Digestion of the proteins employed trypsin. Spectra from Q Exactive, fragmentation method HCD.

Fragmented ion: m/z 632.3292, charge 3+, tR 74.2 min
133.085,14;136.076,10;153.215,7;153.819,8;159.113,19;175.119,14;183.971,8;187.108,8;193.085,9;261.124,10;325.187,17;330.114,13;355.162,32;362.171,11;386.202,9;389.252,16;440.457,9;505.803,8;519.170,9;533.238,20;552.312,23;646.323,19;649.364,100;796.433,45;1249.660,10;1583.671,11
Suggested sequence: SVQAM[Oxidation]LPAADVFPYTIR, very high
Modifications: oxidation on M5; Mass error: -0.1 ppm; Observed mass: 1893.966 Da
Assignments:
immonium Y	136.076
a2	159.113
y1	175.119
b2	187.108
int(PY)	261.124
y5(2+)	325.187
int(PAAD)	355.162
int(DVF)	362.171
b4	386.202
y3	389.252
b5	533.238
y4	552.312
b6	646.323
y5	649.364
y6	796.433
y11	1249.660